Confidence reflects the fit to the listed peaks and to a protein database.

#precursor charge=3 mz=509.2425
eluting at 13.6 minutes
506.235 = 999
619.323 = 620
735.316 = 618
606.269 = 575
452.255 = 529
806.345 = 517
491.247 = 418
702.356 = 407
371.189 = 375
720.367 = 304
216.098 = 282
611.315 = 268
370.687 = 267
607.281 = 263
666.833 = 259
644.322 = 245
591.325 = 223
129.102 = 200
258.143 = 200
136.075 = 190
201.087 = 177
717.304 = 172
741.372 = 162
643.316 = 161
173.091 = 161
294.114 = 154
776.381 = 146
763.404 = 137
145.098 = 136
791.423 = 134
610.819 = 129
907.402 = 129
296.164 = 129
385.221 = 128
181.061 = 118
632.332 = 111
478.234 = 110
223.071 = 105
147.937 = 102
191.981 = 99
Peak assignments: 491.247 (y_4), 606.269 (y_5), 735.316 (y_6), 806.345 (y_7), 907.402 (y_8), 506.235 (b_4), 619.323 (b_5), 720.367 (b_6), 129.102 (y_1-18), 258.143 (y_2-18), 717.304 (y_6-18), 702.356 (b_6-18), 591.325 (a_5), 145.098 (int(TA-28)), 173.091 (int(TA)), 201.087 (int(AE)), 216.098 (int(SQ)), 136.075 (imm Y)
Possible peptides:
1. GRYEITAEDSQEK [0.99]
Modified residues: none
Formula: C63H100N18O26
Monoisotopic mass: 1524.7056 Da
Matched intensity: 60%
Cleavages seen: 6 of 12
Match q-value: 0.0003
Measured neutral mass: 1524.706 Da
Residues whose order the peaks leave open: G1-E4, S10-K13

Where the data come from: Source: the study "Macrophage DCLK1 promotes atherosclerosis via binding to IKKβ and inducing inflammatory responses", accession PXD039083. The sample originates from Homo sapiens. Recorded for this sample: strain: HEK293T; material: cell lysate immunoprecipitate; genotype: Flag-DCLK1 overexpression; extract: co-immunoprecipitation. The sample was digested using trypsin. The measurements used Q Exactive Plus as the mass spectrometer and HCD for fragmentation.